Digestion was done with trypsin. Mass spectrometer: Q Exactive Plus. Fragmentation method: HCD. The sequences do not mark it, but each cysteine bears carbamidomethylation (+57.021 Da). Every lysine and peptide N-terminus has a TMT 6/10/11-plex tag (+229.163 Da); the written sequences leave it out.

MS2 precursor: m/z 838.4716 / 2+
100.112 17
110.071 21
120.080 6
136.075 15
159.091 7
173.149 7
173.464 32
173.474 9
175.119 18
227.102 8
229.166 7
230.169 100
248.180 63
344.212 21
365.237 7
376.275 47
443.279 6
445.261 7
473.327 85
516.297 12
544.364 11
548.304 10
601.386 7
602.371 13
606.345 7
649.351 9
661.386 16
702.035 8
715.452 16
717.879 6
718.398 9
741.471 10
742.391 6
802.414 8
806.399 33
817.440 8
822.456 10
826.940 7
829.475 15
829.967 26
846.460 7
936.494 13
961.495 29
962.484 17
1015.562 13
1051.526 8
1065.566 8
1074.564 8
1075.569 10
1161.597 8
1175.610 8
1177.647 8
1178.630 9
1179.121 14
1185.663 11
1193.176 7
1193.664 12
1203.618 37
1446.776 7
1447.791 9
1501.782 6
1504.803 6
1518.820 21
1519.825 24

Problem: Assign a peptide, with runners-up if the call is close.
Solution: NFGIGQDIQ[+0.9840]PK
Est. probability: 99%

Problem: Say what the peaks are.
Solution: 230.169 whole tag, 473.327 y2, 376.275 y1, 1203.618 b9, 961.495 b7, 829.967 precursor-NH3^2, 344.212 b1, 661.386 b4, 715.452 y4, 829.475 precursor-H2O^2, 602.371 y3, 1015.562 y7, 1185.663 y9, 548.304 b3, 1075.569 b8 iso1, 718.398 b5, 1074.564 b8, 846.460 b6, 120.080 immonium F

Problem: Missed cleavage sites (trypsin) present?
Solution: None.

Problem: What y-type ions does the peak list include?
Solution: y1, y2, y3, y4, y7 and y9.